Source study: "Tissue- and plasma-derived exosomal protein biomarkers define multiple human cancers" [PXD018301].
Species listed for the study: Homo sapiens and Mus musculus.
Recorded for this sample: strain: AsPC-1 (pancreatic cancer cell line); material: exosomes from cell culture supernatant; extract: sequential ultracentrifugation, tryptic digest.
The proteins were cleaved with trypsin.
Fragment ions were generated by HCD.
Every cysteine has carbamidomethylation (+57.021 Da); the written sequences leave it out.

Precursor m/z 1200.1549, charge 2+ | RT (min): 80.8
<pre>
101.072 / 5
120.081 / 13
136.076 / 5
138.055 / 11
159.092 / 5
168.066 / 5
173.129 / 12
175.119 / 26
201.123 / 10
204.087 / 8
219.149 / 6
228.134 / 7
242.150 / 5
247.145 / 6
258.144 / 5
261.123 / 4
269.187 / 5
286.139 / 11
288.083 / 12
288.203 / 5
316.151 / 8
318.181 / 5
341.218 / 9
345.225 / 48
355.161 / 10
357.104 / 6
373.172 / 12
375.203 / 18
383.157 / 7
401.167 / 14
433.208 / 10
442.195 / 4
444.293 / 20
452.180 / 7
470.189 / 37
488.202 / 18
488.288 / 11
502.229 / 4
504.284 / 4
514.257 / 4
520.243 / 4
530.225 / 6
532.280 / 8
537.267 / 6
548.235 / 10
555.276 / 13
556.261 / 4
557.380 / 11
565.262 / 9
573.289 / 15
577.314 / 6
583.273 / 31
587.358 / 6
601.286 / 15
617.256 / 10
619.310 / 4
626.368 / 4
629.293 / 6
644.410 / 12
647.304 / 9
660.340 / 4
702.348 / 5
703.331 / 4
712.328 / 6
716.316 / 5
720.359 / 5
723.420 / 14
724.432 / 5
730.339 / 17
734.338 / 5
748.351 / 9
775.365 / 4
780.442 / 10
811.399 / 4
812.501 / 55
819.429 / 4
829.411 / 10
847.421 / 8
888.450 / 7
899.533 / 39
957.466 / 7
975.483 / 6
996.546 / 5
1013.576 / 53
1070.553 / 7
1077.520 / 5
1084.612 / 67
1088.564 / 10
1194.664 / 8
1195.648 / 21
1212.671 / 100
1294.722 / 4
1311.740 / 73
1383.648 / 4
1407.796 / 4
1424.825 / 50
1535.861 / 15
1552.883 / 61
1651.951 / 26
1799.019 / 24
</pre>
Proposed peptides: {"SIDN[Deamidated]GIFVQLVQANSPASLVGLR": "95%"}
Elemental formula: C106H175N29O34
Mass error: +4.0 ppm
Bond coverage: 19 of 22
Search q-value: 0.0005
Residues the ladder does not order: S1-I2, N4-G5, P16-A17
Fragment ions: 101.072 Imm-Q, 120.081 Imm-F, 173.129 a2, 175.119 y1, 201.123 b2, 219.149 internal FV-CO, 228.134 internal VQ, 242.150 internal QL, 247.145 internal FV, 286.139 internal N[Deamidated]GI, 288.083 internal DN[Deamidated]G, 288.203 y2, 316.151 b3, 318.181 internal GIF, 341.218 internal VQL, 345.225 y3, 375.203 internal FVQ, 401.167 internal IDN[Deamidated]G, 433.208 internal N[Deamidated]GIF, 444.293 y4, 470.189 b5-H2O, 488.202 b5, 488.288 internal IFVQ, 557.380 y5, 573.289 a6, 583.273 b6-H2O, 601.286 b6, 644.410 y6, 720.359 a7, 730.339 b7-H2O, 748.351 b7, 812.501 y8, 819.429 a8, 829.411 b8-H2O, 847.421 b8, 899.533 y9, 957.466 b9-H2O, 975.483 b9, 996.546 y10-NH3, 1013.576 y10, 1070.553 b10-H2O, 1084.612 y11, 1088.564 b10, 1194.664 y12-H2O, 1195.648 y12-NH3, 1212.671 y12, 1294.722 y13-NH3, 1311.740 y13, 1407.796 y14-NH3, 1424.825 y14, 1535.861 y15-NH3, 1552.883 y15, 1651.951 y16, 1799.019 y17